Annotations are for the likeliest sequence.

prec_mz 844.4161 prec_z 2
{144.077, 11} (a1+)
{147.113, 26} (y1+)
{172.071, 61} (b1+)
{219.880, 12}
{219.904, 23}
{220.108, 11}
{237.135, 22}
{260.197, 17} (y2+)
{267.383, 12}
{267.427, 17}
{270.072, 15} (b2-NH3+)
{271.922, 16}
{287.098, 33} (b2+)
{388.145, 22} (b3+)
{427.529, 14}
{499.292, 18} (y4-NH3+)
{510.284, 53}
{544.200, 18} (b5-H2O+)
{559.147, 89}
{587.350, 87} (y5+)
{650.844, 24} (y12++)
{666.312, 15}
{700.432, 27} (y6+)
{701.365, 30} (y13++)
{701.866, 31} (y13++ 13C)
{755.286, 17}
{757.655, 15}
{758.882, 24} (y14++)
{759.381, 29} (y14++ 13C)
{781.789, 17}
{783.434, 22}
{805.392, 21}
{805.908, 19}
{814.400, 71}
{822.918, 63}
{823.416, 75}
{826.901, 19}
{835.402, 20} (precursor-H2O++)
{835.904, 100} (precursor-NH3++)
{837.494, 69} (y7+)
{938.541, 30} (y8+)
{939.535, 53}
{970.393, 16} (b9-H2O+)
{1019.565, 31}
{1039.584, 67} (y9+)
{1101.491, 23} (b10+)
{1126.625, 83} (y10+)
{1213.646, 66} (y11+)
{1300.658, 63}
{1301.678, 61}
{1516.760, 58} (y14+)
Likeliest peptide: (carb)-QDTSSSTTHLAQQLK
Confidence in the match: firm
Protein: Anillin (ANLN, Q9NQW6); Observed mass: 1686.818 Da; Order taken from the database: A11-Q13

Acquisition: Origin (species): Homo sapiens. Recorded for this sample: strain: NB4; material: cells; medium: RPMI-1640; method: label-free nanoLC-MS/MS, Q Exactive, Top10 HCD. Cleavage enzyme: trypsin. The method of fragmentation was HCD.